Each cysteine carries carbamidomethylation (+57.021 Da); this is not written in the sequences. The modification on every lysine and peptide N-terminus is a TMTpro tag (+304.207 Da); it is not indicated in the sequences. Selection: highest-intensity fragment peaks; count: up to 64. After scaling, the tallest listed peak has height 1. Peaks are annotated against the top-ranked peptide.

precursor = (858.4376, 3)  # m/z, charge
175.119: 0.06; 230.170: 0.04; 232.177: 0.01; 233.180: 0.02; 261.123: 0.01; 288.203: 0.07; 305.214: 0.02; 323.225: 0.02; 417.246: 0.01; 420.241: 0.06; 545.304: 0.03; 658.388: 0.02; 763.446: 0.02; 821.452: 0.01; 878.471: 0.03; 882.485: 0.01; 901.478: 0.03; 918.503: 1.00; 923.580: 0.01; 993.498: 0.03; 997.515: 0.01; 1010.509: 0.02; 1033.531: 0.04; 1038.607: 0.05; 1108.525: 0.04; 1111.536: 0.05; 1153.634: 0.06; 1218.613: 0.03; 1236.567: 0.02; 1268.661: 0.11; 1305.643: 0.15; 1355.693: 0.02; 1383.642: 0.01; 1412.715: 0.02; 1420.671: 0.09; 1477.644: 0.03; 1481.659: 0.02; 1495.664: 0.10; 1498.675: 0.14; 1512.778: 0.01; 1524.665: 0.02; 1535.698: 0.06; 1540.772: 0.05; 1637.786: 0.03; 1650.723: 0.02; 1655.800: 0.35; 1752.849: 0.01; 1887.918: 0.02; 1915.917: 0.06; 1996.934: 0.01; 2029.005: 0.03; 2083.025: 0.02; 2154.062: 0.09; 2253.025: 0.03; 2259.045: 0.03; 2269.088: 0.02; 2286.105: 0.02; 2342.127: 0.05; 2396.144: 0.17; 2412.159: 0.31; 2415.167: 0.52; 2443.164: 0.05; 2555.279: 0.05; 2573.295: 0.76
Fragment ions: 175.119 [y1] | 288.203 [y2] | 417.246 [y3] | 545.304 [y4] | 658.388 [y5] | 821.452 [y6] | 918.503 [y7] | 1033.531 [y8] | 1218.613 [y10] | 1305.643 [y11] | 1420.671 [y12] | 1535.698 [y13] | 1650.723 [y14] | 2083.025 [y15] | 2154.062 [y16] | 420.241 [b1] | 923.580 [b3] | 1038.607 [b4] | 1153.634 [b5] | 1268.661 [b6] | 1355.693 [b7] | 1412.715 [b8] | 1540.772 [b9] | 1655.800 [b10] | 1752.849 [b11] | 1915.917 [b12] | 2029.005 [b13] | 2286.105 [b15] | 901.478 [y7-NH3] | 1637.786 [b10-H2O] | 2269.088 [b15-NH3] | 1512.778 [a9] | 1887.918 [a12] | 2573.295 [precursor] | 261.123 [internal PY] | 305.214 [tag ion]
Candidates:
#1 DAKDDDSGQDPYIQELR [very strong]
Monoisotopic mass: 2572.2902 Da
Backbone bonds with an ion: 16 of 16
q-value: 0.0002
Order not shown by the fragments: none

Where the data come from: The material is from Rattus norvegicus. Recorded for this sample: material: hippocampus; time: aged (70 weeks old at start); tmt mix: ethanol gavage and water gavage rats; fraction: 10. Digested with trypsin. Mass spectrometer: Q Exactive HF.